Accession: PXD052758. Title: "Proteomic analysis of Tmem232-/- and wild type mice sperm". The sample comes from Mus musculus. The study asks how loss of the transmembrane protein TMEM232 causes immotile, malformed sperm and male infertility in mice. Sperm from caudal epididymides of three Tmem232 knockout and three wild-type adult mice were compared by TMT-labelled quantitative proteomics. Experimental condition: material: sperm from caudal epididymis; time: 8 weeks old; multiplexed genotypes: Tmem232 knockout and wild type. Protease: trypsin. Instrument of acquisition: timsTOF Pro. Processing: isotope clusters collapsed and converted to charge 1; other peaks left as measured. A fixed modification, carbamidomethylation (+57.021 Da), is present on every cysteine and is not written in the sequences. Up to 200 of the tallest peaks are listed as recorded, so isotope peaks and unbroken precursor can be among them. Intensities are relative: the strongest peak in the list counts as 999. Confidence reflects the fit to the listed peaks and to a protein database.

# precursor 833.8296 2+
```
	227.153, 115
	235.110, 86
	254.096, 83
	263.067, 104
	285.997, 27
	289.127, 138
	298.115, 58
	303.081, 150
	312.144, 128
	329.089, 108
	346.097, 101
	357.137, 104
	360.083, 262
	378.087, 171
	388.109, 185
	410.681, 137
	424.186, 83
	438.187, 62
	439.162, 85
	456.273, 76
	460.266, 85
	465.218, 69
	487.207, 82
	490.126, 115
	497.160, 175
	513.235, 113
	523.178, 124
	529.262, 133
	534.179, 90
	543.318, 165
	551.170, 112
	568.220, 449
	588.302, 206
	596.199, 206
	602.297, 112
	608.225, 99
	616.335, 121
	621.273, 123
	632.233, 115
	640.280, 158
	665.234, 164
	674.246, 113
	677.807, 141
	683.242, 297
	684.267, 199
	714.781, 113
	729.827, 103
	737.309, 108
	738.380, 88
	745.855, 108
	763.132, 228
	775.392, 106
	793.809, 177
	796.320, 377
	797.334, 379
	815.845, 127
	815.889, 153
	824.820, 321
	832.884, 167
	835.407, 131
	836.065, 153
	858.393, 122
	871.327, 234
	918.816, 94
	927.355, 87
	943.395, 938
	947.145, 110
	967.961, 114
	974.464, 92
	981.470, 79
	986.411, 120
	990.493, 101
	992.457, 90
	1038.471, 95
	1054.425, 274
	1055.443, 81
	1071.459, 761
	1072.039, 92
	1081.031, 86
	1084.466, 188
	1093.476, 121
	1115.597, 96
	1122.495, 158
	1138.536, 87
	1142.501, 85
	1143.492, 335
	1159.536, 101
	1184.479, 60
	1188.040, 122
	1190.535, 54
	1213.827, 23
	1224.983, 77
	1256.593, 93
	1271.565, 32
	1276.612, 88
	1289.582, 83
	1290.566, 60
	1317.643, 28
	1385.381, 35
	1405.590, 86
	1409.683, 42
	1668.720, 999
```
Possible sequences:
- M(+15.99)DDFAQFLDTCCK - 99%
PTMs: oxidation on M1; Theoretical neutral mass: 1665.6473 Da; Precursor error: -1.6 ppm; Backbone bonds with an ion: 8 of 12; Measured neutral mass: 1665.645 Da; Cleavage: one end was not made by the enzyme; Stretches of unproven order: M1-D2, T10-K13
Fragment annotation: y4+ = 568.22, y5+ = 683.24, y6+ = 796.32, y7+ = 943.40, y8+ = 1071.46, y9+ = 1142.50, y10+ = 1289.58, b2+ = 263.07, b5+ = 596.20, b7+ = 871.33, y5-H2O+ = 665.23, y8-NH3+ = 1054.43, y10-H2O+ = 1271.57, b3-H2O+ = 360.08, precursor-H2O++ = 824.82